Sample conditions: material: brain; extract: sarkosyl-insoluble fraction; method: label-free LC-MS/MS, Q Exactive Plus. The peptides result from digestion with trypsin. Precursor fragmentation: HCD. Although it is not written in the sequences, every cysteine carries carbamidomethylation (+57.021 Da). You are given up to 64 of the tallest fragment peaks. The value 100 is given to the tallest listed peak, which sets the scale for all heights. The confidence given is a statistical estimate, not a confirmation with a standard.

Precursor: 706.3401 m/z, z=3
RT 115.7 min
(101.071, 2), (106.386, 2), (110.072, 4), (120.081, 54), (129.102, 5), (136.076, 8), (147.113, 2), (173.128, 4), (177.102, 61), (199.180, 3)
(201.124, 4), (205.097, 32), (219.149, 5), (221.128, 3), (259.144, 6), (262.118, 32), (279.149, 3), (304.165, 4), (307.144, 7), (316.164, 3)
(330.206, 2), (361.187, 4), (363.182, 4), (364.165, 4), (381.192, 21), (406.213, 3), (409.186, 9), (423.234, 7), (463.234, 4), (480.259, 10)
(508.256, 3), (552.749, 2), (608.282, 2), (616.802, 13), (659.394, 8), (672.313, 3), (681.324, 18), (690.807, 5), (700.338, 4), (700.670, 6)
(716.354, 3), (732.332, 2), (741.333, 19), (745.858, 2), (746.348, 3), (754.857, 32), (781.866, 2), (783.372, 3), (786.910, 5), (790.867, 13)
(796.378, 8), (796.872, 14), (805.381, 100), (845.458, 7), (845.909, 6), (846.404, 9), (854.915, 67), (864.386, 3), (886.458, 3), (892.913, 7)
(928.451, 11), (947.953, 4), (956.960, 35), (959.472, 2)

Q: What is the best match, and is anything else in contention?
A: GFGFVTFENSADADRAREK
Probability correct: 99%

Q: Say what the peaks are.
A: 120.081 is immonium F | 129.102 is y1-H2O | 147.113 is y1 | 173.128 is internal-VT-CO | 177.102 is a2 | 201.124 is internal-VT | 205.097 is b2 | 262.118 is b3 | 304.165 is internal-GFV | 381.192 is a4 | 409.186 is b4 | 423.234 is y7 2+ | 480.259 is a5 | 508.256 is b5 | 616.802 is y11 2+ | 659.394 is y5 | 672.313 is y12-H2O 2+ | 681.324 is y12 2+ | 700.338 is precursor-H2O 3+ | 700.670 is precursor-NH3 3+ | 745.858 is y13-H2O 2+ | 746.348 is y13-NH3 2+ | 754.857 is y13 2+ | 796.378 is y14-H2O 2+ | 796.872 is y14-NH3 2+ | 805.381 is y14 2+ | 845.458 is y7 | 845.909 is y15-H2O 2+ | 846.404 is y15-NH3 2+ | 854.915 is y15 2+ | 928.451 is y16 2+ | 947.953 is y17-H2O 2+ | 956.960 is y17 2+

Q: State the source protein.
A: RNA binding protein fox-1 homolog 1 (RBFOX1, Q9NWB1), residues 157 to 175; number of other genes with the same peptide: 1.

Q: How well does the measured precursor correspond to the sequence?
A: The mass error is +0.5 ppm, as the calculated m/z is 706.3397.

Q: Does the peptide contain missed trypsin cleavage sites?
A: Number missed: 2, directly after R15 and R17.

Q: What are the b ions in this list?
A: b2, b3, b4 and b5.